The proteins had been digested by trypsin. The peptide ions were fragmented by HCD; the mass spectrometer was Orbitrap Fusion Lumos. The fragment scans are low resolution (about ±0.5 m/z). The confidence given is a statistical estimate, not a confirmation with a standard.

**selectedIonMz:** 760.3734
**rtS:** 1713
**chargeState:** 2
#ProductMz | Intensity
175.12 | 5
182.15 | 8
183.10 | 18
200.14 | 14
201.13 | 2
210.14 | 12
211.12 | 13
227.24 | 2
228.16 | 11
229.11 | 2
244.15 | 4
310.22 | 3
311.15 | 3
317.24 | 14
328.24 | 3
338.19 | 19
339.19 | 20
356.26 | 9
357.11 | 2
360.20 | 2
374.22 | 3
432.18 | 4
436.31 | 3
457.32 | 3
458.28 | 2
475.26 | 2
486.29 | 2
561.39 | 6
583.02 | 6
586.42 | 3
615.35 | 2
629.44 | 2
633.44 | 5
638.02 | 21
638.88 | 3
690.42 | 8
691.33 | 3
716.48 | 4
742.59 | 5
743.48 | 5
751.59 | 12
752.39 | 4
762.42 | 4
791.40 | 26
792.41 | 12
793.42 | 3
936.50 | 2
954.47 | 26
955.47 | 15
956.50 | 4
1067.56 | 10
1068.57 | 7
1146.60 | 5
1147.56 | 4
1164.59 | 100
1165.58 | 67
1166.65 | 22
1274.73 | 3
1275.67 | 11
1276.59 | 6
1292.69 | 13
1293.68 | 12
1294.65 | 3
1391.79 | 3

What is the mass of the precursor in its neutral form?
The expression (m/z − 1.00728) × 2 evaluates to 1518.732 Da.

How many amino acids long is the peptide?
Peptide length = 13 residues.

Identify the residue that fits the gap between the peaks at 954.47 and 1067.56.
A gap of 113.09 fits leucine or isoleucine (L/I), residue mass 113.08.

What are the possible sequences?
  QVQPLYTEEDAAR | confident, 99%

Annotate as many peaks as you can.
[(175.12, "y1"), (200.14, "a2"), (210.14, "b2-H2O"), (211.12, "b2-NH3"), (228.16, "b2"), (317.24, "y3"), (328.24, "a3"), (338.19, "b3-H2O"), (339.19, "b3-NH3"), (356.26, "b3"), (357.11, "b3 M+1"), (432.18, "y4"), (436.31, "b4-NH3"), (561.39, "y5"), (583.02, "y10 2+"), (638.02, "y11-H2O 2+"), (690.42, "y6"), (691.33, "y6 M+1"), (751.59, "precursor-H2O 2+"), (791.40, "y7"), (792.41, "y7 M+1"), (936.50, "y8-H2O"), (954.47, "y8"), (955.47, "y8 M+1"), (1067.56, "y9"), (1068.57, "y9 M+1"), (1146.60, "y10-H2O"), (1164.59, "y10"), (1165.58, "y10 M+1"), (1275.67, "y11-NH3"), (1276.59, "y11-NH3 M+1"), (1292.69, "y11"), (1293.68, "y11 M+1"), (1391.79, "y12")]

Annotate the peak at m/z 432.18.
The m/z 432.18 peak is y4, meaning the last 4 residues (DAAR), charge 1+.